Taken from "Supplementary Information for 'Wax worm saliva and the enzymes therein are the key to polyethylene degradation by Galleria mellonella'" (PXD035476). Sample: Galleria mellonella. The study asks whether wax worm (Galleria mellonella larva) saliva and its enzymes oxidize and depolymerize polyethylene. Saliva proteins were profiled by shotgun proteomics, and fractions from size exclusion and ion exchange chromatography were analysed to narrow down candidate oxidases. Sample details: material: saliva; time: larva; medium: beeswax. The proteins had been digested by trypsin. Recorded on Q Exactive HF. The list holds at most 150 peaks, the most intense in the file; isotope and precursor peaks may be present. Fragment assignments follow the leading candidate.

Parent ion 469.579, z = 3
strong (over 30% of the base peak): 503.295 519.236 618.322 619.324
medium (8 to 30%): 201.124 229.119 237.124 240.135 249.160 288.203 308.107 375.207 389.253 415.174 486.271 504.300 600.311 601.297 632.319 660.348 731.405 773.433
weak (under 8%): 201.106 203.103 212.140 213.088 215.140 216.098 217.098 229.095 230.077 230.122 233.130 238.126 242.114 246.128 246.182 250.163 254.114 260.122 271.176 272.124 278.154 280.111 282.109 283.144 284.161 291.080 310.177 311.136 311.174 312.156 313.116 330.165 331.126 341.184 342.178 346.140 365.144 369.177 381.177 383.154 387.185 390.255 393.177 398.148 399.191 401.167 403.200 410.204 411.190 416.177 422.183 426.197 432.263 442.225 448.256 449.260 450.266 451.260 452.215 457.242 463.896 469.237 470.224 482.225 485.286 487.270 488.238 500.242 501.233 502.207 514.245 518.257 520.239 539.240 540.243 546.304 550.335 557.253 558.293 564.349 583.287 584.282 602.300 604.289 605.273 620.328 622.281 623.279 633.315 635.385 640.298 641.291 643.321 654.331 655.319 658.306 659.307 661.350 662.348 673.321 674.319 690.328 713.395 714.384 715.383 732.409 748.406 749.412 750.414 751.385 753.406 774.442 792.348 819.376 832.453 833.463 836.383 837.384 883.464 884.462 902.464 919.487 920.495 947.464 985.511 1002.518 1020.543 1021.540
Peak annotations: 288.203 -> y(2); 389.253 -> y(3); 503.295 -> y(4); 618.322 -> y(5); 731.405 -> y(6); 832.453 -> y(7); 919.487 -> y(8); 1020.543 -> y(9); 387.185 -> b(4); 488.238 -> b(5); 271.176 -> y(2)-NH3; 485.286 -> y(4)-H2O; 486.271 -> y(4)-NH3; 600.311 -> y(5)-H2O; 601.297 -> y(5)-NH3; 713.395 -> y(6)-H2O; 714.384 -> y(6)-NH3; 902.464 -> y(8)-NH3; 1002.518 -> y(9)-H2O; 240.135 -> b(3)-H2O; 369.177 -> b(4)-H2O; 557.253 -> b(6)-H2O; 658.306 -> b(7)-H2O; 312.156 -> int. TVE-H2O; 313.116 -> int. DNT-H2O; 330.165 -> int. TVE; 331.126 -> int. DNT; 390.255 -> y(3) iso1; 487.270 -> y(4)-NH3 iso1; 504.300 -> y(4) iso1; 602.300 -> y(5)-NH3 iso1; 619.324 -> y(5) iso1; 620.328 -> y(5) iso2; 659.307 -> b(7)-H2O iso1; 715.383 -> y(6)-NH3 iso1; 732.409 -> y(6) iso1; 833.463 -> y(7) iso1; 920.495 -> y(8) iso1; 1021.540 -> y(9) iso1
Best candidate: GTVETSTIDNTIR - high
Modifications: none | Elemental formula: C57H99N17O24 | Monoisotopic mass: 1405.7049 Da | Share of listed intensity explained: 43% | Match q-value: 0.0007 | Precursor neutral mass: 1405.715 Da
Looks chimeric with: FC[Carbamidomethyl]IPSC[Carbamidomethyl]R, charge 2, m/z 470.21; its peaks: 308.107 -> b(2); 422.183 -> y(3); 519.236 -> y(4); 605.273 -> b(5); 632.319 -> y(5); 792.348 -> y(6)